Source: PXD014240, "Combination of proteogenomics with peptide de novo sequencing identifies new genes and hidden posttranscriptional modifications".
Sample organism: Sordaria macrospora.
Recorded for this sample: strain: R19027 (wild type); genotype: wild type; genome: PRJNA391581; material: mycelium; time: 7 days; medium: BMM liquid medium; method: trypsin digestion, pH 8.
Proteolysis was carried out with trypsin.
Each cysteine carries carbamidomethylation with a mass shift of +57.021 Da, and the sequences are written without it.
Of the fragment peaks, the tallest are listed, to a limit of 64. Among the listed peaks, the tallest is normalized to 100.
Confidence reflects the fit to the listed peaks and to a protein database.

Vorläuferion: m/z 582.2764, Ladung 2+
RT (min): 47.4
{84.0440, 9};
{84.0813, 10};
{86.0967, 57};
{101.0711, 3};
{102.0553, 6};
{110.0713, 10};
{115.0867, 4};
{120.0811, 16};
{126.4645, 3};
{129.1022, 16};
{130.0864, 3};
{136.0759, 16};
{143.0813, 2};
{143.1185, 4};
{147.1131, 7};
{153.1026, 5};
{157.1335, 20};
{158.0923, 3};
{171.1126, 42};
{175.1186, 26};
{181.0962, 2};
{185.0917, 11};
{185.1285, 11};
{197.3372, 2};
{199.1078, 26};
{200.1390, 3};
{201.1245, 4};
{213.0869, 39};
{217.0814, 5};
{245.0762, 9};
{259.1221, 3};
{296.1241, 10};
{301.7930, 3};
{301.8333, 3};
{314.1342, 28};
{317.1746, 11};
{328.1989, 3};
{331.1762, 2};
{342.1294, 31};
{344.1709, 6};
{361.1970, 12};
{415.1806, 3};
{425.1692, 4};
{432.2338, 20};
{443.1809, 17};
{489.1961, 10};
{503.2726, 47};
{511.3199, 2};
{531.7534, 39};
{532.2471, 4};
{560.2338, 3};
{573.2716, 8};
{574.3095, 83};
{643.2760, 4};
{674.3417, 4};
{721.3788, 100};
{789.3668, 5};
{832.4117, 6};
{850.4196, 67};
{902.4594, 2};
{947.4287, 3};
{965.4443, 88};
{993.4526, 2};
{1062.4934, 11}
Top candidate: TPDEFAAAWR
Match probability: 0.99
Modified residues: none | Calculated mass: 1162.5407 Da | Precursor error: -2.1 ppm | Share of listed intensity explained: 79% | Bonds covered: 9 of 9 | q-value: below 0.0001 | Species: Sordaria macrospora | Neutral mass: 1162.538 Da
Peak identities: 721.3788 = y6+; 965.4443 = y8+; 574.3095 = y5+; 850.4196 = y7+; 503.2726 = y4+; 171.1126 = a2+; 213.0869 = PD internal; 531.7534 = y9++; 342.1294 = PDE internal; 314.1342 = b3+; 199.1078 = b2+; 175.1186 = y1+; 432.2338 = y3+; 443.1809 = b4+; 120.0811 = imm F; 361.1970 = y2+; 1062.4934 = y9+; 185.0917 = PD-CO internal; 296.1241 = b3-H2O+; 489.1961 = PDEF internal; 245.0762 = DE internal; 84.0440 = imm E-H2O; 573.2716 = precursor-H2O++; 832.4117 = y7-H2O+; 102.0553 = imm E; 344.1709 = y2-NH3+; 217.0814 = DE-CO internal; 425.1692 = b4-H2O+; 643.2760 = b6-H2O+; 115.0867 = AA-CO internal; 947.4287 = y8-H2O+; 560.2338 = PDEFA internal; 415.1806 = a4+; 158.0923 = y1-NH3+; 143.0813 = AA internal; 181.0962 = b2-H2O+